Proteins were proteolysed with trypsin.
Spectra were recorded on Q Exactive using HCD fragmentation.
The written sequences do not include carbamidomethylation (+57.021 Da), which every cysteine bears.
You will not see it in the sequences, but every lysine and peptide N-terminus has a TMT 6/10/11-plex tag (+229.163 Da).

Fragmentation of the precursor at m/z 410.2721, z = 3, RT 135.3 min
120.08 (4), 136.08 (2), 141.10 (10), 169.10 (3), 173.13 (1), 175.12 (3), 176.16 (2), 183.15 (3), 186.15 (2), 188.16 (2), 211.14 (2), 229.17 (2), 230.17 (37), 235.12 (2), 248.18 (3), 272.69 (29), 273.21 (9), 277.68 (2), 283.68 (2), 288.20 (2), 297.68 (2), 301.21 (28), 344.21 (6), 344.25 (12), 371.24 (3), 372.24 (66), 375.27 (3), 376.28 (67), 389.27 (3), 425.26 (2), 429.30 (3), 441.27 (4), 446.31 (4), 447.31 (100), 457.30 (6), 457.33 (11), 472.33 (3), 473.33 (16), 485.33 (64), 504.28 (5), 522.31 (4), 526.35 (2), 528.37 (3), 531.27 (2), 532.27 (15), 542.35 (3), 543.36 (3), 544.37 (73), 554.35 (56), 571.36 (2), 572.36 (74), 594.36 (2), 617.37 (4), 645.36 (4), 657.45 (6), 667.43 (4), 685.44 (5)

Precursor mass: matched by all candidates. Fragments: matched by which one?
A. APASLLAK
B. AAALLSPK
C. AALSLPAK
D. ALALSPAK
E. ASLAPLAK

AALSLPAK, labeled C.

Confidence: 0.99
Assignments: {"y1": 376.28, "y2": 447.31, "y3": 544.37, "y3^2": 272.69, "y4": 657.45, "b1": 301.21, "b2": 372.24, "b3": 485.33, "b4": 572.36, "b5": 685.44, "y2-H2O": 429.30, "y3-H2O": 526.35, "b4-H2O": 554.35, "b5-H2O": 667.43, "a1": 273.21, "a2": 344.25, "a3": 457.33, "PA-CO internal": 141.10, "PA internal": 169.10, "LP-CO internal": 183.15, "LP internal": 211.14, "intact tag": 230.17}